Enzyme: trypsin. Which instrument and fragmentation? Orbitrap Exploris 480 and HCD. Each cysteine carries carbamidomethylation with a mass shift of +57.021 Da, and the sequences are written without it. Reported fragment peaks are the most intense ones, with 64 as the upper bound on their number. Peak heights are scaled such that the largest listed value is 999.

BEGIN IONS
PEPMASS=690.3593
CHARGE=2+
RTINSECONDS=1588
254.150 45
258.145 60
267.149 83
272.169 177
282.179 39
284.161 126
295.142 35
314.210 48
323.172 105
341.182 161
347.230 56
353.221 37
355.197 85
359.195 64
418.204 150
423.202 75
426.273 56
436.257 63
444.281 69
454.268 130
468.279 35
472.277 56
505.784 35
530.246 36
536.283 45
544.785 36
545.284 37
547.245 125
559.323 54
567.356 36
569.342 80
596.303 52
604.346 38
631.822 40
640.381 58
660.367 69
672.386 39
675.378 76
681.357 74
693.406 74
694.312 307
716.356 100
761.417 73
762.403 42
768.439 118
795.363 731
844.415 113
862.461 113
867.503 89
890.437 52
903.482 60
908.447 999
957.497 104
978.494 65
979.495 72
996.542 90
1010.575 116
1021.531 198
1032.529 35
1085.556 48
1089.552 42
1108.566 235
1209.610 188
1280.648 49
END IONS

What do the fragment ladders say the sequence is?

The precursor m/z of 690.3593 at charge 2+ translates to a neutral mass of 1378.704 Da.

For the y series, read from the C-terminus and start from water plus a proton (19.018):
y 418.204: +399.186 = an open gap
y 547.245: +129.041 = E
y 694.312: +147.067 = F
y 795.363: +101.051 = T
y 908.447: +113.084 = L/I
y 1021.531: +113.084 = L/I
y 1108.566: +87.035 = S
y 1209.610: +101.044 = T
y 1280.648: +71.038 = A
Gap from the last y ion to MH+: 99.06 = V

b ladder, starting at 1.007 for a proton, read from the N-terminus:
b 359.195: +358.188 = an open gap
b 472.277: +113.082 = L/I

What the steps support is VATSLLTFE(399.186 Da); they leave the rest open. Leu and Ile weigh the same, so both are written L.

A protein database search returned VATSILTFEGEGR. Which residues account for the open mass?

GEGR weighs 399.187, for the gap of 399.186.
The peptide's calculated mass is 1378.709 Da.

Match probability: 99%
Identified fragments: 254.150 = b3-H2O+; 341.182 = b4-H2O+; 359.195 = b4+; 418.204 = y4+; 444.281 = a5+; 454.268 = b5-H2O+; 472.277 = b5+; 547.245 = y5+; 567.356 = b6-H2O+; 596.303 = y11-H2O++; 631.822 = y12-H2O++; 681.357 = p-H2O++; 694.312 = y6+; 795.363 = y7+; 890.437 = y8-H2O+; 908.447 = y8+; 1021.531 = y9+; 1108.566 = y10+; 1209.610 = y11+; 1280.648 = y12+
Probable second peptide in the scan: MKIGVMFGNPETTTGGNALK (3+), giving 559.323 = y6+; 660.367 = y7+; 761.417 = y8+; 862.461 = y9+; 978.494 = b9+